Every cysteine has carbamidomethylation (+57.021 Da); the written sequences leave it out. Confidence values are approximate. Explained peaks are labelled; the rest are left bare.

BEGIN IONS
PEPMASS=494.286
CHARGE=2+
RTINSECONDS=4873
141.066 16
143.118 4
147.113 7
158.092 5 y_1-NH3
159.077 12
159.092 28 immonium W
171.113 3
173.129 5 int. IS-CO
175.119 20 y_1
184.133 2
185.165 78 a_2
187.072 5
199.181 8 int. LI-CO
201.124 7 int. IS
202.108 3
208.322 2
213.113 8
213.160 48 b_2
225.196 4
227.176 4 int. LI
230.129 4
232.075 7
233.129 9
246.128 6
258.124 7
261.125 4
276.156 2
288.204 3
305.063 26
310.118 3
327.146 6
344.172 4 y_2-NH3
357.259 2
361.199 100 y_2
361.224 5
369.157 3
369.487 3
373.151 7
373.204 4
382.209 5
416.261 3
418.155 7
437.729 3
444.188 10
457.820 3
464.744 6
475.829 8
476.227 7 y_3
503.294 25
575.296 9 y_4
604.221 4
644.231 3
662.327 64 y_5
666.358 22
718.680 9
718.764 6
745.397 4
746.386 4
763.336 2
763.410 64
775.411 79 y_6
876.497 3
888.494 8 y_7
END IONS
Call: VLISVDWR 0.99
Modified residues: none
Explained intensity: 57%
Bond coverage: 7 of 7
Order not fixed by the main ion series: none

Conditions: The analysed material came from Mus musculus. Sample conditions: material: cerebrospinal fluid. Digestion: trypsin. Setup: Q Exactive HF, HCD.